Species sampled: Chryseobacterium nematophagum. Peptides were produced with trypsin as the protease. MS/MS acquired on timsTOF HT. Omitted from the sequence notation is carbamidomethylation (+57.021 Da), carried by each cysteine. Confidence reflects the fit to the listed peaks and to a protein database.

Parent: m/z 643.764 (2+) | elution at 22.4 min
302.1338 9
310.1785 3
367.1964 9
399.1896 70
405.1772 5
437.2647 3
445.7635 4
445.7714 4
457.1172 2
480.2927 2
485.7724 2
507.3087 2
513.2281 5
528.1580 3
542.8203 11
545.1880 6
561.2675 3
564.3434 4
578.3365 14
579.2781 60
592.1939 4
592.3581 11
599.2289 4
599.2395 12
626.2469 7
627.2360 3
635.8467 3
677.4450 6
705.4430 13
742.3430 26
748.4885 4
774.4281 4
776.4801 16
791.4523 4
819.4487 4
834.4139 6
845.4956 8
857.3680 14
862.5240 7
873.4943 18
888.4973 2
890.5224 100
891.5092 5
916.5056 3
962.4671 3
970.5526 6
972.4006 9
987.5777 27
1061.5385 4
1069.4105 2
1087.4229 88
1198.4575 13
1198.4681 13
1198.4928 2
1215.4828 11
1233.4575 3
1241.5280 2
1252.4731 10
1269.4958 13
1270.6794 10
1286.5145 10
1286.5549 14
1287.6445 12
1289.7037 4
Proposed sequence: AQDDDYPDGYK
ID confidence: confident
Modified residues: none | Elemental formula: C55H75N13O23 | Monoisotopic mass: 1285.5099 Da | Cleavages seen: 8 of 10 | Neutral mass: 1285.513 Da | Order not shown by the fragments: P7-D8, Y10-K11
Fragment matches: y2 = 310.1785, y3 = 367.1964, b5-NH3 = 528.1580, b5 = 545.1880, y5-H2O = 561.2675, y5 = 579.2781, y10-H2O++ = 599.2395, y6 = 742.3430, y7 = 857.3680, y8 = 972.4006, y9-H2O = 1069.4105, y9 = 1087.4229, y10-NH3 = 1198.4575, y10 = 1215.4828, precursor = 1286.5145